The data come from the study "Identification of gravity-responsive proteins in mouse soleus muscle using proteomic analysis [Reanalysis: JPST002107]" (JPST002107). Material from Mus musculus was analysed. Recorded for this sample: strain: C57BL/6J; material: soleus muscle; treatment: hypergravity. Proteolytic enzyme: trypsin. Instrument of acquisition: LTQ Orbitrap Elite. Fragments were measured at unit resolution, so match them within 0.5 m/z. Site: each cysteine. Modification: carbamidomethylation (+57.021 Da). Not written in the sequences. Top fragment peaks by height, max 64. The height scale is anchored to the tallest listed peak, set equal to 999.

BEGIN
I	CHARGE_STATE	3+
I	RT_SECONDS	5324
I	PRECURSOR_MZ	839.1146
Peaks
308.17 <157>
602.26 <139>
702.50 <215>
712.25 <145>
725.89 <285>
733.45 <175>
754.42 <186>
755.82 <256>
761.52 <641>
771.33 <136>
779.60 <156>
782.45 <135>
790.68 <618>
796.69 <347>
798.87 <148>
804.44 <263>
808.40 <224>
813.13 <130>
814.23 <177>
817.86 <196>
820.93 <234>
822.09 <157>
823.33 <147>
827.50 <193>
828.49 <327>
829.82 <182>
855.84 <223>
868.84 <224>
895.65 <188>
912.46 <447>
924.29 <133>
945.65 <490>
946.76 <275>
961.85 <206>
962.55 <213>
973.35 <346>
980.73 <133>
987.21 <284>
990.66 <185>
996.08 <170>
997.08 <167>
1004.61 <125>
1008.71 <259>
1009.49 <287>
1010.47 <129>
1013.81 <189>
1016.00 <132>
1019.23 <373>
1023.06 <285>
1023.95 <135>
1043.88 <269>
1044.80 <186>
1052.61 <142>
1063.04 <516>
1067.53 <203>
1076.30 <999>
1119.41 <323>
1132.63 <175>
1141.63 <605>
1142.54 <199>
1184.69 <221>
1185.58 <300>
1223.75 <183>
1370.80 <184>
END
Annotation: 754.42 y13^2 or b12-18^2, 761.52 b19^3 or y19^3, 782.45 y7, 790.68 b20^3, 798.87 b13^2, 868.84 y15^2, 961.85 y16^2, 990.66 y9, 1043.88 b17^2, 1185.58 b20^2
Leading candidate: SFMNNWEVYKLLAHVRPPVSK
Match confidence: 99%
Other candidates: none
Modified residues: none | Mass error: +0.6 ppm | Explained intensity: 18% | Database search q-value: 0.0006 | Precursor neutral mass: 2514.322 Da